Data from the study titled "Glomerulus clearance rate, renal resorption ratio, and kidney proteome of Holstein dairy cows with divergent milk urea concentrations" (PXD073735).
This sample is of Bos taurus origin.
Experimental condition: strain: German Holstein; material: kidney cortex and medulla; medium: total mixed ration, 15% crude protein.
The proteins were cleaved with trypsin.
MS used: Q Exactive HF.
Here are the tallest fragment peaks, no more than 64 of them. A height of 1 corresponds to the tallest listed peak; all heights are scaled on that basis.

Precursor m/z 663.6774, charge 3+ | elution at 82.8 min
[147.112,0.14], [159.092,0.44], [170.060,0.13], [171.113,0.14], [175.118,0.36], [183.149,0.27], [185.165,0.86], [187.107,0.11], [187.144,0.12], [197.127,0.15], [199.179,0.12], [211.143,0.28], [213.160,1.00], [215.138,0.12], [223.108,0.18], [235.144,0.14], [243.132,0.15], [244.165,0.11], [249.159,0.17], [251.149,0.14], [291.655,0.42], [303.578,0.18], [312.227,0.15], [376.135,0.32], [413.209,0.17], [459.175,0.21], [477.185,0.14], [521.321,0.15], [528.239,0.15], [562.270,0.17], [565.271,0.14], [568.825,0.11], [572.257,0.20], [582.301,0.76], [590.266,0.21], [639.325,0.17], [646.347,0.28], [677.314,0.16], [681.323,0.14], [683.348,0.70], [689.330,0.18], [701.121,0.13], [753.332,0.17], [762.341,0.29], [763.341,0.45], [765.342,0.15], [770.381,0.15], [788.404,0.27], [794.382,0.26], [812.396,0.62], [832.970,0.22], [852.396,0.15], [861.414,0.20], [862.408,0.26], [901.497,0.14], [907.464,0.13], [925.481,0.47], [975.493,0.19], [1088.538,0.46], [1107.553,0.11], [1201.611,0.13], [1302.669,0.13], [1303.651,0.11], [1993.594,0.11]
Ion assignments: 213.160 b(2); 185.165 a(2); 582.301 y(4); 683.348 y(5); 812.396 y(6); 925.481 y(7); 1088.538 y(8); 291.655 y(4)^2; 175.118 y(1); 376.135 int. PM[Oxidation]M; 788.404 b(7); 794.382 y(6)-H2O; 590.266 int. PM[Oxidation]MTL; 753.332 int. PM[Oxidation]MTLY; 197.127 int. VP; 243.132 y(3)^2; 312.227 b(3); 565.271 y(4)-NH3; 477.185 int. PM[Oxidation]MT; 901.497 b(8); 907.464 y(7)-H2O; 1201.611 y(9); 1302.669 y(10); 187.144 int. TL-CO; 215.138 int. TL
Best candidate: VIVPM[Oxidation]MTLYLETPYFR
Probability: 55%
Competing matches: VIVPMM[Oxidation]TLYLETPYFR, 45%